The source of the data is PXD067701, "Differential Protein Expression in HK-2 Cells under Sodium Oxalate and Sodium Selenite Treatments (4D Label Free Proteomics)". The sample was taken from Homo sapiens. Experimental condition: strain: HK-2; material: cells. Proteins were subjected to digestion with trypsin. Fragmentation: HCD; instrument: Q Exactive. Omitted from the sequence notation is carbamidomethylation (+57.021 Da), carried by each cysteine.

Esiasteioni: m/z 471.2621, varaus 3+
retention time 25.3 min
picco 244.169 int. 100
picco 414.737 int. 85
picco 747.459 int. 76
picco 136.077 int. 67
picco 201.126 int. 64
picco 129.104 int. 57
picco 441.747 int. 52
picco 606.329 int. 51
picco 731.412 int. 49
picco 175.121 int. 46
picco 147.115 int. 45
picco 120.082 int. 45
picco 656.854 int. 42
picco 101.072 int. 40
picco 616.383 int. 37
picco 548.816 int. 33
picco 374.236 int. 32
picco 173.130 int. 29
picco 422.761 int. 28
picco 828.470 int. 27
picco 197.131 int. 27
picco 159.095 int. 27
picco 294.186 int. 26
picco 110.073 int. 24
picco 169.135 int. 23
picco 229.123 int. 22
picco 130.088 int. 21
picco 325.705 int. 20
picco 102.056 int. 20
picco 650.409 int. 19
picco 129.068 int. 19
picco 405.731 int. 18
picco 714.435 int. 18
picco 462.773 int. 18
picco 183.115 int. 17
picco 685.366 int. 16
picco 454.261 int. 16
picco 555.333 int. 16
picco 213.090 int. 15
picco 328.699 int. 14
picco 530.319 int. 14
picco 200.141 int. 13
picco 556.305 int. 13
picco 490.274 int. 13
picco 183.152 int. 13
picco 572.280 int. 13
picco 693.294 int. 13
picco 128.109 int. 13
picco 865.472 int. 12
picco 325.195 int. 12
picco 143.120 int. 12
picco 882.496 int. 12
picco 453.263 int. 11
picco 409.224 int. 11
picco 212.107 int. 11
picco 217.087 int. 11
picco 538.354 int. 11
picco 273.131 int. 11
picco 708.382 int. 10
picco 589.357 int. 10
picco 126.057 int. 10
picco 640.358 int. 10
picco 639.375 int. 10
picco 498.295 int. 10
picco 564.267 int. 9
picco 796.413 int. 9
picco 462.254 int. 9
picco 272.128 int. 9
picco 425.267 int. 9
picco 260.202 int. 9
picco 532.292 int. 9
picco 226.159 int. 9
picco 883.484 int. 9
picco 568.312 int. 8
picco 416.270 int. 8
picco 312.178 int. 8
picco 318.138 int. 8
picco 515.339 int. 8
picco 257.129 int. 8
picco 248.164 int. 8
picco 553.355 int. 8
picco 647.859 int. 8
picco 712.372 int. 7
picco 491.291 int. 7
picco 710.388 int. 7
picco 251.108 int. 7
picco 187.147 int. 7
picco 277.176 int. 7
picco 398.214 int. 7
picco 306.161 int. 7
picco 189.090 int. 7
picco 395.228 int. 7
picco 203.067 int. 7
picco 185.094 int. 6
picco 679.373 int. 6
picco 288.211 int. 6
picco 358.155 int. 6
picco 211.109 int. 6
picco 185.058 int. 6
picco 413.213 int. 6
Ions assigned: b2 at 201.126; y7++ at 441.747; y10++ at 606.329; y1 at 175.121; y11++ at 656.854; y9++ at 548.816; a2 at 173.130; imm(E) at 102.056; b2-H2O at 183.115; y5++ at 328.699; y7 at 882.496; y8++ at 498.295
ID: VTDTIPEPLRDR
Estimated confidence: 99%
PTMs: none; Elemental formula: C60H102N18O21; Error: +12.6 ppm; Explained intensity: 20%; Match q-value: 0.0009; Protein match: Lon protease homolog, mitochondrial (LONP1, P36776); Neutral mass: 1410.764 Da